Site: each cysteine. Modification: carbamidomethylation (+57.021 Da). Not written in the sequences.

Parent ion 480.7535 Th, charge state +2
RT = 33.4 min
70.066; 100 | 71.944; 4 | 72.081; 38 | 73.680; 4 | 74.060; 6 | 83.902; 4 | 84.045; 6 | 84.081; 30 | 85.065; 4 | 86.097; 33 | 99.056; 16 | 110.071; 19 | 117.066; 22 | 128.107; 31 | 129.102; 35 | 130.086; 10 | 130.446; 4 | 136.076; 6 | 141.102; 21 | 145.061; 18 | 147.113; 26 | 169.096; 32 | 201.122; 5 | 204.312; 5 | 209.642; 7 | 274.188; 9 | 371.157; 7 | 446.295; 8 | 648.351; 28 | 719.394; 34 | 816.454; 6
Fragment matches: 147.11 (y1 +K), 446.30 (y4 +VTV), 648.35 (y6 +SD), 719.39 (y7 +A), 816.45 (y8 +P), 145.06 (b2 +GS), 129.10 (y1-H2O), 130.09 (y1-NH3), 117.07 (a2), 141.10 (int. PA-CO), 169.10 (int. PA), 201.12 (int. VT), 371.16 (int. PASD), 70.07 (P immonium), 72.08 (V immonium), 74.06 (T immonium), 84.08 (K-NH3 immonium)
Likeliest peptide: GSPASDVTVK 99%
Mods: none
Molecular formula: C40H69N11O16
Error: +0.1 ppm
Backbone bonds with an ion: 5 of 9
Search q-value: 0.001
Neutral mass: 959.492 Da
Order not shown by the fragments: G1-S2, S5-D6, V7-V9

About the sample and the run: In terms of species, the sample is from Taeniopygia guttata. Sample conditions: run type: fraction series; extract: RIPA buffer protein extract, SDS-PAGE in-gel tryptic digest. Protease for the digest: trypsin. The instrument was Q Exactive, and the fragmentation method was HCD.